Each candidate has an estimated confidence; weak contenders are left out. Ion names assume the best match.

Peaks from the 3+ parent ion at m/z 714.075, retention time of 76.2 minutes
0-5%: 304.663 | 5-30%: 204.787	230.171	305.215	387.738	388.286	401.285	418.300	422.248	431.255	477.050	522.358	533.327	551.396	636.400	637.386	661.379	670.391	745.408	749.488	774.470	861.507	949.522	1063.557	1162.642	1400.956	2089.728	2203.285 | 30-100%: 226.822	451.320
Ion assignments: y1 +K[+304.2071] (451.320), y2 +A (522.358), y3 +N (636.400), y4 +L (749.488), b1 +[+304.2071]-I (418.300), b2 +D (533.327), b3 +Q (661.379), b4 +L (774.470), b5 +S (861.507), b7 +SD (1063.557), b8 +V (1162.642), cleaved tag (305.215)
Leading candidate: [+304.2071]-IDQLSSDVQTLNAK[+304.2071] (confidence 99%)
Molecular formula: C80[13C]14H160N20[15N]4O31
Calculated monoisotopic mass: 2139.2032 Da
Matched intensity: 50%
Observed mass: 2139.203 Da
Order not shown by the fragments: S6-D7, Q9-T10

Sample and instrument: Protein cleavage by trypsin. Measurements were performed with Orbitrap Fusion Lumos as the instrument.